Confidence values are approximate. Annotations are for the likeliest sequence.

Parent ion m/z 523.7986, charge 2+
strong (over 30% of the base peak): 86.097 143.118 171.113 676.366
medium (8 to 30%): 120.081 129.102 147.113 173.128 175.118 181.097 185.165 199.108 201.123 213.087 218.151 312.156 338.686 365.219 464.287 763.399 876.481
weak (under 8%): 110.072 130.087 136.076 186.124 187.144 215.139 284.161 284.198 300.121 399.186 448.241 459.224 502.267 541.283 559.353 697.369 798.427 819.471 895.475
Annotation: [(147.113, "y1 +K"), (218.151, "y2 +A"), (365.219, "y3 +F"), (464.287, "y4 +V"), (676.366, "y6 +PD"), (338.686, "y6²⁺"), (763.399, "y7 +S"), (876.481, "y8 +L"), (171.113, "b2 +AV"), (284.198, "b3 +L"), (129.102, "y1-H2O"), (130.087, "y1-NH3"), (201.123, "y2-NH3"), (143.118, "a2"), (213.087, "int(PD)"), (300.121, "int(SPD)"), (312.156, "int(PDV)"), (399.186, "int(SPDV)"), (459.224, "int(PDVF)"), (86.097, "immonium L/I"), (120.081, "immonium F")]
Peptide call: AVLSPDVFAK
Confidence: very strong
PTMs: none | Monoisotopic mass: 1045.5808 Da | Precursor error: +1.8 ppm | Backbone bonds with an ion: 7 of 9 | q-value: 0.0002 | Species: Caenorhabditis elegans

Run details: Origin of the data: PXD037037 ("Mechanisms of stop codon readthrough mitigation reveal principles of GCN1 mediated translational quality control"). Species in the dataset: Caenorhabditis elegans and Homo sapiens. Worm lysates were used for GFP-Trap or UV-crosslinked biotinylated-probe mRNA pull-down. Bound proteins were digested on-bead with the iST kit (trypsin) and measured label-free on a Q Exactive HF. The proteins underwent trypsin digestion. Spectra were recorded on Q Exactive HF using HCD fragmentation.